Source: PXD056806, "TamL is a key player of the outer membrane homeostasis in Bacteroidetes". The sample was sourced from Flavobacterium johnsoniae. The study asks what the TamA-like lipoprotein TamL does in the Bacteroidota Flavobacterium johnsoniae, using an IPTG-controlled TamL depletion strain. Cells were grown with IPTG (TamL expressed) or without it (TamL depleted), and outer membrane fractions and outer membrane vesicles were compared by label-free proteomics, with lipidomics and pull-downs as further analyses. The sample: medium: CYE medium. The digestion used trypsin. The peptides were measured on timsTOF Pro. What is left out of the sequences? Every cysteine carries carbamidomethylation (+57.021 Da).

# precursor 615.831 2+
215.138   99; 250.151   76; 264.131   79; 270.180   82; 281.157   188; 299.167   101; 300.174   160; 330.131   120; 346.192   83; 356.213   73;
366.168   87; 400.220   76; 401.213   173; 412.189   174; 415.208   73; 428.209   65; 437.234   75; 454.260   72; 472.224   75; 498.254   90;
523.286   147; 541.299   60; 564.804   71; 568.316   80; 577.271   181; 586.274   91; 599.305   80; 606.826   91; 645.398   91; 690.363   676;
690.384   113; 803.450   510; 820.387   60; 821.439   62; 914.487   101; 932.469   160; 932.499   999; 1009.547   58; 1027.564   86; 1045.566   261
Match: NALEIIDDVTK
How sure: 0.90
Chemical formula: C53H91N13O20
Calculated mass: 1229.6503 Da
Share of listed intensity explained: 59%
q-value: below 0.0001
Species: Flavobacterium johnsoniae
Peaks accounted for:
y8	932.499
y6	690.363
y7	803.450
y9	1045.566
b3-H2O	281.157
y5	577.271
y9^2+	523.286
b3	299.167
y8-H2O	914.487
precursor-H2O^2+	606.826
y9-H2O	1027.564
int LEI	356.213
b4	428.209
b5	541.299